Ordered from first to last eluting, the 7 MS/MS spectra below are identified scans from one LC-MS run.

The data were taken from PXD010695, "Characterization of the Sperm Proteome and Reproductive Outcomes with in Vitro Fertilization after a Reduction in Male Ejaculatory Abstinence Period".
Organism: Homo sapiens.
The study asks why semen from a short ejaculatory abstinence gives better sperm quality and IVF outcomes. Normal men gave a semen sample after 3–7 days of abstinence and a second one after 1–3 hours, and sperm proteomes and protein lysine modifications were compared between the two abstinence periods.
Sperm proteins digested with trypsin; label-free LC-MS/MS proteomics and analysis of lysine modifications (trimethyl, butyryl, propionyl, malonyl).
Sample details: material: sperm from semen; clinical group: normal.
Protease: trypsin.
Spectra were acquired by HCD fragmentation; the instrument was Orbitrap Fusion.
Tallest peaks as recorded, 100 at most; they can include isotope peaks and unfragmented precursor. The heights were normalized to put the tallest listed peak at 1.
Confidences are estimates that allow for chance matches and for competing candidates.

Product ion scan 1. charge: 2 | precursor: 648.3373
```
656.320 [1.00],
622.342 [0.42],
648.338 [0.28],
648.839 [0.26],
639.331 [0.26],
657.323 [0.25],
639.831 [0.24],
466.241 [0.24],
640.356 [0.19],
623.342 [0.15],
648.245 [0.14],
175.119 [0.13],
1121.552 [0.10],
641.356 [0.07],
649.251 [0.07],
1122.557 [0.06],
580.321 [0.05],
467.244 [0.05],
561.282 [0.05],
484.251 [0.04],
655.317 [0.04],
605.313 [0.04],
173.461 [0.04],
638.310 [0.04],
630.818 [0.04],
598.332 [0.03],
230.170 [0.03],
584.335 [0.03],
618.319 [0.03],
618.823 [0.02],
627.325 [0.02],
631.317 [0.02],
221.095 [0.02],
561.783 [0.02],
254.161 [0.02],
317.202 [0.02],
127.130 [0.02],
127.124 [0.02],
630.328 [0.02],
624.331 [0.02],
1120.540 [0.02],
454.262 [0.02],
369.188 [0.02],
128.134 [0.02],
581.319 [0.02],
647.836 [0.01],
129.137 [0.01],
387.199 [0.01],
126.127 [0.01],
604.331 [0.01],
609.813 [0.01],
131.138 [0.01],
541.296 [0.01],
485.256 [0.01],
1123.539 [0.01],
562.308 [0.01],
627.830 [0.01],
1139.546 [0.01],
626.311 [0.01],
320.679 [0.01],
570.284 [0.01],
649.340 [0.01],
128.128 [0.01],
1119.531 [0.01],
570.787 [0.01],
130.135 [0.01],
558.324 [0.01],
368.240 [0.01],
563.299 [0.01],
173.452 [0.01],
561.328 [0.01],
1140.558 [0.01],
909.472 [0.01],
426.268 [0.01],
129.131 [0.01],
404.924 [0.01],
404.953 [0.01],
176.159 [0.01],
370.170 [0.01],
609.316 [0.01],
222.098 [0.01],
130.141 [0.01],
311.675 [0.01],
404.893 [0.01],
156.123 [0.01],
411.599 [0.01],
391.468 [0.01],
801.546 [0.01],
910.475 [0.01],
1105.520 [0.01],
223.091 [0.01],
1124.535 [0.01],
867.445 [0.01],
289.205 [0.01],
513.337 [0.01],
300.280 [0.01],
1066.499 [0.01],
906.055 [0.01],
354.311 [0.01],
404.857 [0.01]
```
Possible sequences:
* (+229.16)-SHSDPRPDR (0.95)
Protein: Golgi-associated RAB2 interactor protein 5B (GARIN5B, Q8N5Q1) | Precursor neutral mass: 1294.660 Da
Fragment ions:
175.119 y1
387.199 y3
640.356 y5
320.679 y5(2+)
317.202 b1
454.262 b2
541.296 b3
656.320 b4
909.472 b6
1121.552 b8
561.282 b8(2+)
369.188 y3-H2O
370.170 y3-NH3
622.342 y5-H2O
311.675 y5-H2O(2+)
638.310 b4-H2O
289.205 a1
426.268 a2
639.331 prec-H2O(2+)
648.338 prec(2+)
254.161 internal PR
466.241 internal DPRP
230.170 intact tag
126.127 reporter ion
127.124 reporter ion
127.130 reporter ion
128.128 reporter ion
128.134 reporter ion
129.131 reporter ion
129.137 reporter ion
130.135 reporter ion
130.141 reporter ion
131.138 reporter ion
467.244 internal DPRP isotope
561.783 b8(2+) isotope
623.342 y5-H2O isotope
639.831 prec-H2O(2+) isotope
641.356 y5 isotope
648.839 prec(2+) isotope
649.340 prec(2+) 2nd isotope
657.323 b4 isotope
910.475 b6 isotope
1122.557 b8 isotope

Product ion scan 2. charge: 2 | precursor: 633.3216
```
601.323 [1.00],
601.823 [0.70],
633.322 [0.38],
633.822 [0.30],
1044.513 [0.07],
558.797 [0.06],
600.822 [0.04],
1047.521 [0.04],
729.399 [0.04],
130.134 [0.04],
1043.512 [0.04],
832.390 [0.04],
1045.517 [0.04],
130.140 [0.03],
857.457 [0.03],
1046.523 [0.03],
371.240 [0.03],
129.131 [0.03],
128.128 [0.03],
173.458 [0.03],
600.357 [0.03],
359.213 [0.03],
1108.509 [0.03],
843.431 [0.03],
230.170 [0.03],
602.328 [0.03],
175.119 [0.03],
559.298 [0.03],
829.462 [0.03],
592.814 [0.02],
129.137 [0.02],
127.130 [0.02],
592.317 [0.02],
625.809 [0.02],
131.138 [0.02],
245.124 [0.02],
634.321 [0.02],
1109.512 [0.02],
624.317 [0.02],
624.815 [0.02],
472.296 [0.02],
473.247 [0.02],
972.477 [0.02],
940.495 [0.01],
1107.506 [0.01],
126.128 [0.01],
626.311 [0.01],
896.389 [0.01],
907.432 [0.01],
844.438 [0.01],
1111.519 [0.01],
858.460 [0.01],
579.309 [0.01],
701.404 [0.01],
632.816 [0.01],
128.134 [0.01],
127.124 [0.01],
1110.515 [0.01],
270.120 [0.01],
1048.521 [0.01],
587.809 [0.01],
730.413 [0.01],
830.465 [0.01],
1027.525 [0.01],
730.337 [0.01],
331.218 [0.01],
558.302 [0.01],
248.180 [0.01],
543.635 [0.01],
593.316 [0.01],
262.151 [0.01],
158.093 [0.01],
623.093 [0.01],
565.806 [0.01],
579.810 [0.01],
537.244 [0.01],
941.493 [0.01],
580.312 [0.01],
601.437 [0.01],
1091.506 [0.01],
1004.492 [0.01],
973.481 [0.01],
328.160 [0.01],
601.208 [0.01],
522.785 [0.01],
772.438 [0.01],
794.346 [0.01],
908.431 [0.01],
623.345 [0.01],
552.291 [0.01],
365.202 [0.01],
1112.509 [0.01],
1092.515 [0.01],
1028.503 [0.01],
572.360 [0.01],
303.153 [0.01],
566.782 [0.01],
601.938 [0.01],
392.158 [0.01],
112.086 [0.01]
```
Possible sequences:
* (+229.16)-ELQEQM(+15.99)SR (0.90)
Protein: eIF5-mimic protein 2 (BZW1, Q7L1Q6) | Precursor neutral mass: 1264.629 Da
Fragment ions:
175.119 y1
262.151 y2
537.244 y4
794.346 y6
907.432 y7
359.213 b1
472.296 b2
600.357 b3
729.399 b4
857.457 b5
1004.492 b6
158.093 y1-NH3
245.124 y2-NH3
392.158 y3-NH3
473.247 y4-CH4SO
843.431 y7-CH4SO
940.495 b6-CH4SO
1027.525 b7-CH4SO
331.218 a1
572.360 a3
701.404 a4
829.462 a5
601.323 prec-CH4SO(2+)
624.317 prec-H2O(2+)
633.322 prec(2+)
112.086 Imm-R-NH3
230.170 intact tag
126.128 reporter ion
127.124 reporter ion
127.130 reporter ion
128.128 reporter ion
128.134 reporter ion
129.131 reporter ion
129.137 reporter ion
130.134 reporter ion
130.140 reporter ion
131.138 reporter ion
601.823 prec-CH4SO(2+) isotope
602.328 prec-CH4SO(2+) 2nd isotope
624.815 prec-H2O(2+) isotope
633.822 prec(2+) isotope
634.321 prec(2+) 2nd isotope
830.465 a5 isotope
844.438 y7-CH4SO isotope
858.460 b5 isotope
908.431 y7 isotope
941.493 b6-CH4SO isotope

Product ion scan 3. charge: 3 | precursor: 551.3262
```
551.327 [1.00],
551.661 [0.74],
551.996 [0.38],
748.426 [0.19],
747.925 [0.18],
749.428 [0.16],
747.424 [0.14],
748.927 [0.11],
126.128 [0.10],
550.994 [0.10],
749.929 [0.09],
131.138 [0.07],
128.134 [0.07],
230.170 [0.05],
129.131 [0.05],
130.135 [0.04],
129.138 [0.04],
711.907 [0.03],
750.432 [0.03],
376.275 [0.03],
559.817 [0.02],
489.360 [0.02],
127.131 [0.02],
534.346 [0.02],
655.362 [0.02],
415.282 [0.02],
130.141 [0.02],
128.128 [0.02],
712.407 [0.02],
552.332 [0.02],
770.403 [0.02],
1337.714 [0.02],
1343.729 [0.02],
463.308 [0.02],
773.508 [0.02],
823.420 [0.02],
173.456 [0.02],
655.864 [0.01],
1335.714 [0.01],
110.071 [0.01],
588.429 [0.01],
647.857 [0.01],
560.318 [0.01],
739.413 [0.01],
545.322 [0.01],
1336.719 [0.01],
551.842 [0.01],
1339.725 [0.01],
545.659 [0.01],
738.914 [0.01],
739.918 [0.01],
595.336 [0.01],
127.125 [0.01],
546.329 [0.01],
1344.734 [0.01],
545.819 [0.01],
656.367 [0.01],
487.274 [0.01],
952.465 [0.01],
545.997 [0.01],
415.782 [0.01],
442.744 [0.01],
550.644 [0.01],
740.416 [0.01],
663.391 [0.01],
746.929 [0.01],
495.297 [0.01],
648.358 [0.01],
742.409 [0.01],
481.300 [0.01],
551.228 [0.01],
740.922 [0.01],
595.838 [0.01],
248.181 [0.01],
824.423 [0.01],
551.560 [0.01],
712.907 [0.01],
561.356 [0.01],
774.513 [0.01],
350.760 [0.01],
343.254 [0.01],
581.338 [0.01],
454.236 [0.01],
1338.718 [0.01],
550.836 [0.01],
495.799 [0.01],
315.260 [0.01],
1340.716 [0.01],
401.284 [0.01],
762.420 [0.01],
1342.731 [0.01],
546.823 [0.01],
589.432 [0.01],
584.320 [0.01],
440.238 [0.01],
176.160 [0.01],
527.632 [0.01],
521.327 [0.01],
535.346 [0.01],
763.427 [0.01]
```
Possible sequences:
* (+229.16)-LK(+229.16)EC(+57.02)EASK(+229.16) (0.99)
Protein: Olfactomedin-4 (OLFM4, Q6UX06) | Precursor neutral mass: 1650.957 Da
Fragment ions:
376.275 y1
463.308 y2
534.346 y3
663.391 y4
823.420 y5
952.465 y6
655.362 y7(2+)
343.254 b1
350.760 b2(2+)
415.282 b3(2+)
495.297 b4(2+)
559.817 b5(2+)
595.336 b6(2+)
315.260 a1
545.322 prec-H2O(3+)
551.327 prec(3+)
230.170 intact tag
126.128 reporter ion
127.125 reporter ion
127.131 reporter ion
128.128 reporter ion
128.134 reporter ion
129.131 reporter ion
129.138 reporter ion
130.135 reporter ion
130.141 reporter ion
131.138 reporter ion
415.782 b3(2+) isotope
495.799 b4(2+) isotope
535.346 y3 isotope
545.659 prec-H2O(3+) isotope
545.997 prec-H2O(3+) 2nd isotope
546.329 prec-H2O(3+) 3rd isotope
551.661 prec(3+) isotope
551.996 prec(3+) 2nd isotope
552.332 prec(3+) 3rd isotope
560.318 b5(2+) isotope
595.838 b6(2+) isotope
655.864 y7(2+) isotope
656.367 y7(2+) 2nd isotope
824.423 y5 isotope

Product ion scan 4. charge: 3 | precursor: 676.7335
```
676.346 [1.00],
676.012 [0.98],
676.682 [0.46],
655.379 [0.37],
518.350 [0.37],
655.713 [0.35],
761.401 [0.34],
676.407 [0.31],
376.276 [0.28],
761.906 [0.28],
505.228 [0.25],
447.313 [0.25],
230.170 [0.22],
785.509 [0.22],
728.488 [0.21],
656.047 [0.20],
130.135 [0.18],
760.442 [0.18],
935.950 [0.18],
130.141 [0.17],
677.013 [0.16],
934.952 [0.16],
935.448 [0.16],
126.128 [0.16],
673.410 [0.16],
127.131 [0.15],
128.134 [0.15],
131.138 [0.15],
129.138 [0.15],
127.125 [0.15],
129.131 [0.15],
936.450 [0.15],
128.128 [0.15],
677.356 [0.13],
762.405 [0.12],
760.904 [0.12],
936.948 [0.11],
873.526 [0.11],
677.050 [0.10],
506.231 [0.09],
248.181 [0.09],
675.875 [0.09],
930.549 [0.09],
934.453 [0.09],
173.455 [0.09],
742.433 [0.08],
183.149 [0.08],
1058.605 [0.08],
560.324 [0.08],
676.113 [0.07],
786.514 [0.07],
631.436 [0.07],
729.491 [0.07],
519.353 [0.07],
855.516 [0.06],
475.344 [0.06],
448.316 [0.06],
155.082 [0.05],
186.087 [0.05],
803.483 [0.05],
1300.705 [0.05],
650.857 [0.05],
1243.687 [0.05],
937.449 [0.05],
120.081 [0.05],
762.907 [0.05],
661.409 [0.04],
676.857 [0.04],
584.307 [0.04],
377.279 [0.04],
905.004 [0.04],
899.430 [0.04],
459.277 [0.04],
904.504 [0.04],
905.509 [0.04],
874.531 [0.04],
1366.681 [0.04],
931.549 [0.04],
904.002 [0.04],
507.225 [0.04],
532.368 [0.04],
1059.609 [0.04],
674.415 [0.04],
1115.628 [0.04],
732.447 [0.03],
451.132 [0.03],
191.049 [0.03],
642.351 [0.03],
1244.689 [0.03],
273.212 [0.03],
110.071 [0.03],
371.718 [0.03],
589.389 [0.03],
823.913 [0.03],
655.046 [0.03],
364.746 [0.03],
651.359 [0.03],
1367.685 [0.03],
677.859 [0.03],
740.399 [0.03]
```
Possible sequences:
* (+229.16)-TQTISLGQGQGPIAAK(+229.16) (0.99)
Protein: Dynein axonemal heavy chain 3 (DNAH3, Q8TD57) | Precursor neutral mass: 2027.179 Da
Fragment ions:
376.276 y1
447.313 y2
518.350 y3
631.436 y4
728.488 y5
364.746 y5(2+)
785.509 y6
459.277 b2
560.324 b3
673.410 b4
760.442 b5
873.526 b6
930.549 b7
1058.605 b8
1115.628 b9
1243.687 b10
1300.705 b11
742.433 b5-H2O
855.516 b6-H2O
732.447 a5
155.082 internal GP
186.087 internal GQ
230.170 intact tag
126.128 reporter ion
127.125 reporter ion
127.131 reporter ion
128.128 reporter ion
128.134 reporter ion
129.131 reporter ion
129.138 reporter ion
130.135 reporter ion
130.141 reporter ion
131.138 reporter ion
377.279 y1 isotope
448.316 y2 isotope
519.353 y3 isotope
674.415 b4 isotope
729.491 y5 isotope
786.514 y6 isotope
874.531 b6 isotope
931.549 b7 isotope
1059.609 b8 isotope
1244.689 b10 isotope

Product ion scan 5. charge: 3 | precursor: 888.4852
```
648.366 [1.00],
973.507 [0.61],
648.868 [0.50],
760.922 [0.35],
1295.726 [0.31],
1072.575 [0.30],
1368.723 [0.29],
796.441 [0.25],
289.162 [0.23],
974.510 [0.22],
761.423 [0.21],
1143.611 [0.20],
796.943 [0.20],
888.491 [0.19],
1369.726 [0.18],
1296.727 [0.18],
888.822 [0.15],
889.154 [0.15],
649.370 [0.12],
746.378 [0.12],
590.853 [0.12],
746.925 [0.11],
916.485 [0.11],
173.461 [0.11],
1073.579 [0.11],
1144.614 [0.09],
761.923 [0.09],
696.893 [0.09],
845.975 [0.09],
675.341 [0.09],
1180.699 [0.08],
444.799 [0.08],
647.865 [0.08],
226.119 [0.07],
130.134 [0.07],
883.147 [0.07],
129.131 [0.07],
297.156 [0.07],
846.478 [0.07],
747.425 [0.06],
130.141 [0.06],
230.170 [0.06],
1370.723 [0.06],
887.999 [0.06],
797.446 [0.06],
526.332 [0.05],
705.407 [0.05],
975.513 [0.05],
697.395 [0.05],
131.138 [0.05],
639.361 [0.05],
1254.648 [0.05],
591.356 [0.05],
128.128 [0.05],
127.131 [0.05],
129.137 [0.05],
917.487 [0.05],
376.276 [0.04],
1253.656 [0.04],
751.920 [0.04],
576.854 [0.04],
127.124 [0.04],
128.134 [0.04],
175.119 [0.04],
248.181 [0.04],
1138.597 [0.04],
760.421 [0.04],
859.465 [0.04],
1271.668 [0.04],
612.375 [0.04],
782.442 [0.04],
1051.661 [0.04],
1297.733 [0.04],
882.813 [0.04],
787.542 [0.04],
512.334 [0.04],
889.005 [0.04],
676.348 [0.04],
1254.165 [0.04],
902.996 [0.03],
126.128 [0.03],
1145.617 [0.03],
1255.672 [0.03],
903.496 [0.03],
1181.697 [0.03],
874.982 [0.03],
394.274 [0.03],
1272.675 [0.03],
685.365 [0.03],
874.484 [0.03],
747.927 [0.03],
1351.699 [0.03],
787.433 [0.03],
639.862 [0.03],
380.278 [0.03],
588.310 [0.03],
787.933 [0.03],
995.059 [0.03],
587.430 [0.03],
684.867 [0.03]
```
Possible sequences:
* (+229.16)-K(+229.16)TVTYEDPQAVGGLASALDNR (0.99)
Protein: TOM1-like protein 2 (TOM1L2, Q6ZVM7) | Precursor neutral mass: 2662.434 Da
Fragment ions:
175.119 y1
289.162 y2
588.310 y5
675.341 y6
746.378 y7
859.465 y8
916.485 y9
973.507 y10
1072.575 y11
1143.611 y12
1271.668 y13
1368.723 y14
684.867 y14(2+)
587.430 b1
787.542 b3
394.274 b3(2+)
444.799 b4(2+)
1051.661 b5
526.332 b5(2+)
1180.699 b6
590.853 b6(2+)
1295.726 b7
648.366 b7(2+)
696.893 b8(2+)
760.922 b9(2+)
796.441 b10(2+)
845.975 b11(2+)
874.484 b12(2+)
902.996 b13(2+)
995.059 b15(2+)
1253.656 y13-H2O
1254.648 y13-NH3
1351.699 y14-NH3
639.361 b7-H2O(2+)
751.920 b9-H2O(2+)
787.433 b10-H2O(2+)
882.813 prec-NH3(3+)
888.491 prec(3+)
226.119 internal PQ
297.156 internal PQA
230.170 intact tag
126.128 reporter ion
127.124 reporter ion
127.131 reporter ion
128.128 reporter ion
128.134 reporter ion
129.131 reporter ion
129.137 reporter ion
130.134 reporter ion
130.141 reporter ion
131.138 reporter ion
591.356 b6(2+) isotope
639.862 b7-H2O(2+) isotope
648.868 b7(2+) isotope
649.370 b7(2+) 2nd isotope
676.348 y6 isotope
685.365 y14(2+) isotope
697.395 b8(2+) isotope
761.423 b9(2+) isotope
761.923 b9(2+) 2nd isotope
787.933 b10-H2O(2+) isotope
796.943 b10(2+) isotope
797.446 b10(2+) 2nd isotope
846.478 b11(2+) isotope
874.982 b12(2+) isotope
883.147 prec-NH3(3+) isotope
888.822 prec(3+) isotope
889.154 prec(3+) 2nd isotope
903.496 b13(2+) isotope
917.487 y9 isotope
974.510 y10 isotope
975.513 y10 2nd isotope
1073.579 y11 isotope
1144.614 y12 isotope
1145.617 y12 2nd isotope
1181.697 b6 isotope
1272.675 y13 isotope
1296.727 b7 isotope
1297.733 b7 2nd isotope
1369.726 y14 isotope
1370.723 y14 2nd isotope

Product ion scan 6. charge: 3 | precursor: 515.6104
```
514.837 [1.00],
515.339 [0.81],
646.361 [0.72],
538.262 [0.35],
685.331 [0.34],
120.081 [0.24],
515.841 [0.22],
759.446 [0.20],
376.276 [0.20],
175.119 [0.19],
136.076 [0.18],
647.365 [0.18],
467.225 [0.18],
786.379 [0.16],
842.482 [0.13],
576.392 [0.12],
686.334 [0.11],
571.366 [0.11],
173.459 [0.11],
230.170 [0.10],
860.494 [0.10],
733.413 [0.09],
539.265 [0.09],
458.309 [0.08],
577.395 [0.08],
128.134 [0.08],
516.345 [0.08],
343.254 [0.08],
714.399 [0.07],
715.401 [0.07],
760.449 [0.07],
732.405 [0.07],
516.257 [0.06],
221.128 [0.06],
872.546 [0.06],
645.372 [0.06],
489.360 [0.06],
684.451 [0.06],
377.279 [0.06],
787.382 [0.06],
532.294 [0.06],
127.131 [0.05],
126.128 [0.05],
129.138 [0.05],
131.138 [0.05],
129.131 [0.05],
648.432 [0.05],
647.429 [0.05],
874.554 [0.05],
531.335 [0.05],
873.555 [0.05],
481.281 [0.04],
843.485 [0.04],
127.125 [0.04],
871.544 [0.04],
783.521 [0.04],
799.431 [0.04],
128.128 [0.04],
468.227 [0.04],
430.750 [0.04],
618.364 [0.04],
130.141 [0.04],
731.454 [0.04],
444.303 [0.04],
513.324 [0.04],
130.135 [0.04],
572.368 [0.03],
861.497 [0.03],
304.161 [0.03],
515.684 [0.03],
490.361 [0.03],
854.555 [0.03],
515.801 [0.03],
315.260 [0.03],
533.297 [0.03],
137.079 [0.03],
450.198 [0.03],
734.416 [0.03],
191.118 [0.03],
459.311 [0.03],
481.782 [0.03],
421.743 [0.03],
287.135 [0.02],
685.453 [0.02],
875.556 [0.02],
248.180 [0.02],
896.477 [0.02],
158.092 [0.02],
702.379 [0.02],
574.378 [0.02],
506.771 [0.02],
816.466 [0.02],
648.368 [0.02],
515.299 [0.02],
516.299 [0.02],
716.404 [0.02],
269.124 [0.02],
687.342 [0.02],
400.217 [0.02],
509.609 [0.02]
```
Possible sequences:
* (+229.16)-LTSDLTFAYER (0.99)
Protein: Beta-hexosaminidase subunit alpha (HEXA, P06865) | Precursor neutral mass: 1543.809 Da
Fragment ions:
175.119 y1
304.161 y2
467.225 y3
538.262 y4
685.331 y5
786.379 y6
343.254 b1
444.303 b2
531.335 b3
646.361 b4
759.446 b5
860.494 b6
158.092 y1-NH3
287.135 y2-NH3
450.198 y3-NH3
513.324 b3-H2O
842.482 b6-H2O
315.260 a1
618.364 a4
731.454 a5
509.609 prec-H2O(3+)
120.081 Imm-F
136.076 Imm-Y
230.170 intact tag
126.128 reporter ion
127.125 reporter ion
127.131 reporter ion
128.128 reporter ion
128.134 reporter ion
129.131 reporter ion
129.138 reporter ion
130.135 reporter ion
130.141 reporter ion
131.138 reporter ion
137.079 Imm-Y isotope
468.227 y3 isotope
539.265 y4 isotope
647.365 b4 isotope
648.368 b4 2nd isotope
686.334 y5 isotope
687.342 y5 2nd isotope
760.449 b5 isotope
787.382 y6 isotope
843.485 b6-H2O isotope
861.497 b6 isotope
Probable co-eluting peptide: (+229.16)-LLDIVAR (2+, m/z 514.84): y4 458.309, b3 571.366, b4 684.451, b5 783.521, b6 854.555

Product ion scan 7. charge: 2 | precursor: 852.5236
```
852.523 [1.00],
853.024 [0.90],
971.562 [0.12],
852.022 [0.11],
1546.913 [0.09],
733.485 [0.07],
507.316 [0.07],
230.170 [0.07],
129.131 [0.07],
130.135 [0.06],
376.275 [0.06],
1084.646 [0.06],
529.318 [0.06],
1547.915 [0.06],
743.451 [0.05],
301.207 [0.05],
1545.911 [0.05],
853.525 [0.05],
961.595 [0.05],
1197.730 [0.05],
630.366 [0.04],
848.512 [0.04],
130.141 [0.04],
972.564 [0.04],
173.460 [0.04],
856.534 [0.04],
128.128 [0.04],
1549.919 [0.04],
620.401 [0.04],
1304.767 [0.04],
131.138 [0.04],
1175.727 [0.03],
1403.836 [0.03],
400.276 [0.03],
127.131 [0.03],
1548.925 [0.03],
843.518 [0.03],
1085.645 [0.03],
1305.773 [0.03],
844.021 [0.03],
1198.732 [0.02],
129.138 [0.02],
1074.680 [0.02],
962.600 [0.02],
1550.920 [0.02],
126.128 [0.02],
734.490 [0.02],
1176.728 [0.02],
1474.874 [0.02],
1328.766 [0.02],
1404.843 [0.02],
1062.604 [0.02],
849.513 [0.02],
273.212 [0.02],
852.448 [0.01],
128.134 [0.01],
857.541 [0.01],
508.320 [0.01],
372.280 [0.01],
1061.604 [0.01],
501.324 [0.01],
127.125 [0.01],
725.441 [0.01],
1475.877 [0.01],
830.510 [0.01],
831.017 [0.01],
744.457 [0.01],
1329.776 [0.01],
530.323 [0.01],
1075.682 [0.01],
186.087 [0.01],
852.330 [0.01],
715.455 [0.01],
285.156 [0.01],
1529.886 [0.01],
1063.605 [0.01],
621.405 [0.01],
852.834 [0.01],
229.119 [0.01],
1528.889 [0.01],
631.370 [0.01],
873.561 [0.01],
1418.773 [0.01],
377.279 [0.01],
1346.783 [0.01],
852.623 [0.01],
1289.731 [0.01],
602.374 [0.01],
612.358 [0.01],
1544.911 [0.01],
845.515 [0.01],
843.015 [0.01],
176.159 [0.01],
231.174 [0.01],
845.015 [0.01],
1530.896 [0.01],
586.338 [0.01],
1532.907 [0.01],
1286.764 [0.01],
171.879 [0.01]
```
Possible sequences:
* (+229.16)-AVETLLDLIMK(+229.16) (0.99)
Protein: Ras-related protein Rab-27B (RAB27B, O00194) | Precursor neutral mass: 1703.033 Da
Fragment ions:
376.275 y1
507.316 y2
620.401 y3
733.485 y4
848.512 y5
961.595 y6
1074.680 y7
1175.727 y8
1304.767 y9
1403.836 y10
301.207 b1
400.276 b2
529.318 b3
630.366 b4
743.451 b5
856.534 b6
971.562 b7
1084.646 b8
1197.730 b9
1328.766 b10
1286.764 y9-H2O
612.358 b4-H2O
725.441 b5-H2O
273.212 a1
372.280 a2
501.324 a3
602.374 a4
715.455 a5
843.518 prec-H2O(2+)
852.523 prec(2+)
229.119 internal VE
230.170 intact tag
126.128 reporter ion
127.125 reporter ion
127.131 reporter ion
128.128 reporter ion
128.134 reporter ion
129.131 reporter ion
129.138 reporter ion
130.135 reporter ion
130.141 reporter ion
131.138 reporter ion
231.174 intact tag isotope
377.279 y1 isotope
508.320 y2 isotope
530.323 b3 isotope
621.405 y3 isotope
631.370 b4 isotope
734.490 y4 isotope
744.457 b5 isotope
844.021 prec-H2O(2+) isotope
849.513 y5 isotope
853.024 prec(2+) isotope
853.525 prec(2+) 2nd isotope
857.541 b6 isotope
962.600 y6 isotope
972.564 b7 isotope
1075.682 y7 isotope
1085.645 b8 isotope
1176.728 y8 isotope
1198.732 b9 isotope
1305.773 y9 isotope
1329.776 b10 isotope
1404.843 y10 isotope